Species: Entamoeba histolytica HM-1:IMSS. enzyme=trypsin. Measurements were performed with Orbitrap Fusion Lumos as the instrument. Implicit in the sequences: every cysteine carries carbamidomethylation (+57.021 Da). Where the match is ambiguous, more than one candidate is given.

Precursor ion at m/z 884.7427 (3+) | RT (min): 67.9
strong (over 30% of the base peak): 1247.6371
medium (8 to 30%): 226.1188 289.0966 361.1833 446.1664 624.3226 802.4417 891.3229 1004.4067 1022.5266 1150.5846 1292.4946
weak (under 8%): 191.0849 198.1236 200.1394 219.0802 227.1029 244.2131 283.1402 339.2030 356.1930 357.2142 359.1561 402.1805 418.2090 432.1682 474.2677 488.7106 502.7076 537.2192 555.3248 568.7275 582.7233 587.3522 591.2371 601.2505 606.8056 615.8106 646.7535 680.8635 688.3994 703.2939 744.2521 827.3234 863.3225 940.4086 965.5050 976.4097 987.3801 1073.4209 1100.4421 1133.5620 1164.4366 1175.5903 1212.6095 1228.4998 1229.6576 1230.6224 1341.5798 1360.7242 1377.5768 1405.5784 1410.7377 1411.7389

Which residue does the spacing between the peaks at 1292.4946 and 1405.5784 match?
Observed difference: 113.0838. Matching residue: leucine or isoleucine (L/I). Residue mass: 113.0841.

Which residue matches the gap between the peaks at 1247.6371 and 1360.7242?
The peaks are 113.0871 apart, matching leucine or isoleucine (L/I) with residue mass 113.0841.

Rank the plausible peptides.
M[+15.9949]ANCHNFICQLPQGYNTIIGER (confident, 99%)

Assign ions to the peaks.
{"191.0849": "a2", "198.1236": "internal PQ-28", "219.0802": "b2", "226.1188": "internal PQ", "283.1402": "internal PQG", "289.0966": "internal CQ", "339.2030": "internal QLP", "361.1833": "y3", "402.1805": "internal ICQ", "446.1664": "b7^2", "474.2677": "y4", "502.7076": "b8^2", "582.7233": "b9^2", "587.3522": "y5", "615.8106": "y11-17^2", "624.3226": "y11^2", "646.7535": "b10^2", "680.8635": "y12^2", "688.3994": "y6", "703.2939": "b11^2", "744.2521": "b6", "802.4417": "y7", "827.3234": "b7-64", "891.3229": "b7", "940.4086": "b8-64", "965.5050": "y8", "976.4097": "a8", "987.3801": "b8-17", "1004.4067": "b8", "1022.5266": "y9", "1100.4421": "b9-64", "1133.5620": "y10-17", "1150.5846": "y10", "1164.4366": "b9", "1228.4998": "b10-64", "1230.6224": "y11-17", "1247.6371": "y11", "1292.4946": "b10", "1341.5798": "b11-64", "1360.7242": "y12", "1405.5784": "b11"}

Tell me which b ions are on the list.
b2, b6, b7, b8, b9, b10 and b11.

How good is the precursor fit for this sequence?
m/z (calc) = 884.7420; error = +0.7 ppm.

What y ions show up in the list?
y3, y4, y5, y6, y7, y8, y9, y10, y11 and y12.

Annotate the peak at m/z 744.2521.
Ion b6 is the peak at m/z 744.2521: the first 6 residues (MANCHN), charge 1+.